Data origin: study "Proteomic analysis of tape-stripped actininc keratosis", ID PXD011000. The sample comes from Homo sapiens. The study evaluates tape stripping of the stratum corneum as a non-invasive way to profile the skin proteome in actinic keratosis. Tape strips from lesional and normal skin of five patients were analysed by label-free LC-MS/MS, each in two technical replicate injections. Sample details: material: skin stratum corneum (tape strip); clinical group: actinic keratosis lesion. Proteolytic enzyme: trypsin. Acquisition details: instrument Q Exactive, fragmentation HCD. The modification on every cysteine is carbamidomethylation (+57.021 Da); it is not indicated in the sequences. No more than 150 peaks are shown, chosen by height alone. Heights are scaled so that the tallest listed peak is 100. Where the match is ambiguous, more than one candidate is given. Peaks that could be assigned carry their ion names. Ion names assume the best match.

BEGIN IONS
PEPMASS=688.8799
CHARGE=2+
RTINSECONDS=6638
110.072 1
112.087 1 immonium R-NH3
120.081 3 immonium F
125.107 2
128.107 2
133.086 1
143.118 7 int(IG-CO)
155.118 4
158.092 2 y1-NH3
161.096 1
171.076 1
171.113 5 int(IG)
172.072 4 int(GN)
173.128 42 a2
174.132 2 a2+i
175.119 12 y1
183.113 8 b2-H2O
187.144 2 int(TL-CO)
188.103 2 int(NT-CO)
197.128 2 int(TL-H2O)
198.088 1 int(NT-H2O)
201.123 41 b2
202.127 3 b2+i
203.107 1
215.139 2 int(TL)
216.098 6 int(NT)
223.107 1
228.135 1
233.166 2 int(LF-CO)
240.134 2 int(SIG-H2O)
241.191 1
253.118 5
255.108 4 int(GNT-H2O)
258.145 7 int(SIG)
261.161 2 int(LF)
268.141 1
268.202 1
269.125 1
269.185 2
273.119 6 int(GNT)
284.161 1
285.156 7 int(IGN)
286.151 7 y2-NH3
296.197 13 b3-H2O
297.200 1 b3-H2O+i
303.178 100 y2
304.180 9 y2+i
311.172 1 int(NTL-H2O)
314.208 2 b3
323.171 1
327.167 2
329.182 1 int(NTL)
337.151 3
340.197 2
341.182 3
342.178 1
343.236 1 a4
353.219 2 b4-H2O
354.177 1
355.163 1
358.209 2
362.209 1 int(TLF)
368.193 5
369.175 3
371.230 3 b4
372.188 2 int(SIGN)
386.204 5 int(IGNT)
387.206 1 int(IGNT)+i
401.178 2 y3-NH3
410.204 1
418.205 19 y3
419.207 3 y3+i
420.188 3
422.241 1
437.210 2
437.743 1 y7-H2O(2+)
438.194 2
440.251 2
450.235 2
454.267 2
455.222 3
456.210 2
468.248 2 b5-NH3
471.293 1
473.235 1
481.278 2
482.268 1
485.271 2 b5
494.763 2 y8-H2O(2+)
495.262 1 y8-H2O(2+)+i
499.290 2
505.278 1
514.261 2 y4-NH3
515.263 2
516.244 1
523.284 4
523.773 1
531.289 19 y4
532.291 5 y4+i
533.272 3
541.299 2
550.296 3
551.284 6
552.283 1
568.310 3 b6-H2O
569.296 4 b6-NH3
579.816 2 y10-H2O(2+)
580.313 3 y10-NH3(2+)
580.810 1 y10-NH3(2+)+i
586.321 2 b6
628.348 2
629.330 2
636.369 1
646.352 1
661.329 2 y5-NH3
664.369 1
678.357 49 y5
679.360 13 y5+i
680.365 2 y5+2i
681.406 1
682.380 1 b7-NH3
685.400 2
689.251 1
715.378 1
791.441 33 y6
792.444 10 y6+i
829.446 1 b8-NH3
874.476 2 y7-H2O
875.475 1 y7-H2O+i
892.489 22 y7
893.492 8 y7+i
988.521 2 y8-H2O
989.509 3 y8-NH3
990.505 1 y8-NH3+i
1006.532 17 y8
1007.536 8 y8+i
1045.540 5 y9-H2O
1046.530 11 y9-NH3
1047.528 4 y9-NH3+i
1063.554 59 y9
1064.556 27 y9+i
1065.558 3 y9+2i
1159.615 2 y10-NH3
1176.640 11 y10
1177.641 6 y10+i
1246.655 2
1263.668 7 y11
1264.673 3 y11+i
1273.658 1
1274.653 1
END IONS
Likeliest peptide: LSIGNTLFIDQR - confident
Mods: none
Chemical formula: C61H101N17O19
Theoretical neutral mass: 1375.7460 Da
Share of listed intensity explained: 86%
Cleavages seen: 11 of 11
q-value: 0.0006
Stretches of unproven order: none